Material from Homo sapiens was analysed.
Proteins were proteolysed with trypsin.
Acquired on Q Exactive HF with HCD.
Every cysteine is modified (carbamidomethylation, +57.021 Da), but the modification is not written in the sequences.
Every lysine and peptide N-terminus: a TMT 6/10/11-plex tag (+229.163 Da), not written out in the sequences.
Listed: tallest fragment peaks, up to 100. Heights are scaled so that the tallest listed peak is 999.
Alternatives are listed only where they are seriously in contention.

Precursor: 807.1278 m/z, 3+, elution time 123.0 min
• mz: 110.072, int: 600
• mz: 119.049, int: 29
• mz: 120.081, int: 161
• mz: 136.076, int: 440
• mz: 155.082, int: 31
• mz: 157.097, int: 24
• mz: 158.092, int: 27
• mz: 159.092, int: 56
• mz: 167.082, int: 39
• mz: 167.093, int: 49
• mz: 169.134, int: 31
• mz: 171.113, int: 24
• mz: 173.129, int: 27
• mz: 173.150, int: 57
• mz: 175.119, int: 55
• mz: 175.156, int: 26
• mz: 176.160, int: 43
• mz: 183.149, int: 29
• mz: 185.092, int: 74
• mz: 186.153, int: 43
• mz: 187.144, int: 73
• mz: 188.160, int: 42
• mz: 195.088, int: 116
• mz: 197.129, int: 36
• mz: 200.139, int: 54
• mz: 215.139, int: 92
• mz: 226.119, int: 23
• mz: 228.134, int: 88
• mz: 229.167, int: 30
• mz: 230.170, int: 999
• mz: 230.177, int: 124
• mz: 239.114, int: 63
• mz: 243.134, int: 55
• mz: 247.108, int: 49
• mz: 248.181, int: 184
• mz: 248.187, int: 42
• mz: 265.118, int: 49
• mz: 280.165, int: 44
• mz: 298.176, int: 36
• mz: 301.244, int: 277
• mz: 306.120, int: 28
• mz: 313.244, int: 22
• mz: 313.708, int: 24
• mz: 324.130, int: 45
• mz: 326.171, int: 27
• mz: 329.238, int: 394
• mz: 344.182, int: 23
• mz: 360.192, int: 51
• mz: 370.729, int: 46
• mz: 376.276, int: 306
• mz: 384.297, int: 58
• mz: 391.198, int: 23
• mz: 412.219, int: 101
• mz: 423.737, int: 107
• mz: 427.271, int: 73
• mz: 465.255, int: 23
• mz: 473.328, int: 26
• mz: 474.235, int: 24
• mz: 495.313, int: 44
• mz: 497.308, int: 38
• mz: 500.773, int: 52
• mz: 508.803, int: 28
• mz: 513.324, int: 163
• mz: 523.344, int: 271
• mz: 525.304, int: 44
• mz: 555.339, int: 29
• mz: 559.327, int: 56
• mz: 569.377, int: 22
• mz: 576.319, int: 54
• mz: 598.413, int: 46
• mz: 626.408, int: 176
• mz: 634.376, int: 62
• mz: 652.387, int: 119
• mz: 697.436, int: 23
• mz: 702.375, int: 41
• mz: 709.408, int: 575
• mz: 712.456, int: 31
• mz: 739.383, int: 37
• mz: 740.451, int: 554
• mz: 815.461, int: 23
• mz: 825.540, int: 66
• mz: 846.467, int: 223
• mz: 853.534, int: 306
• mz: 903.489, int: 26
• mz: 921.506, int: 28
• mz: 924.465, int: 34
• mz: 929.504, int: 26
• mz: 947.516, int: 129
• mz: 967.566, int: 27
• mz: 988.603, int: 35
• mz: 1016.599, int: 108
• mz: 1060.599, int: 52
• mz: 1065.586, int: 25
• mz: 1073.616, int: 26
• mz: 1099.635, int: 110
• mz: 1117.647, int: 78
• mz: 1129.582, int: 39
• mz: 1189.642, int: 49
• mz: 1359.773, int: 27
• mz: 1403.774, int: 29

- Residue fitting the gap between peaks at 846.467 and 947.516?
  Gap of 101.049 observed, consistent with residue mass 101.048 for threonine (T).

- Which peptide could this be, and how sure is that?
  VPSINLYTIELTHGEFK, near certain

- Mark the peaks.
  y1 (376.28), y2 (523.34), y3 (652.39), y4 (709.41), y5 (846.47), y5++ (423.74), y6 (947.52), y7 (1060.60), y8 (1189.64), y10 (1403.77), b1 (329.24), b3 (513.32), b4 (626.41), b5 (740.45), b6 (853.53), b7 (1016.60), b8 (1117.65), b10 (1359.77), y3-H2O (634.38), y6-H2O (929.50), y6-H2O++ (465.26), b3-H2O (495.31), b8-H2O (1099.64), a1 (301.24), a4 (598.41), a5 (712.46), a6 (825.54), a7 (988.60), PS-CO internal (157.10), PS-H2O internal (167.08), HG-CO internal (167.09), PS internal (185.09), TI-CO internal (187.14), HG internal (195.09), TI-H2O internal (197.13), IN-CO internal (200.14), TI internal (215.14), IN internal (228.13), TH internal (239.11), IE internal (243.13), YT-H2O internal (247.11), YT internal (265.12), PSI-H2O internal (280.17), PSI internal (298.18), HGE-H2O internal (306.12), HGE internal (324.13), TIE-H2O internal (326.17), TIE internal (344.18), NLY internal (391.20), PSIN internal (412.22), PSINL internal (525.30), H immonium (110.07), F immonium (120.08), Y immonium (136.08), tag ion (230.17)

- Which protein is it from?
  Phospholipase D1 (PLD1, Q13393), residues 97 to 113.

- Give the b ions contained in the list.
  b1, b3, b4, b5, b6, b7, b8 and b10.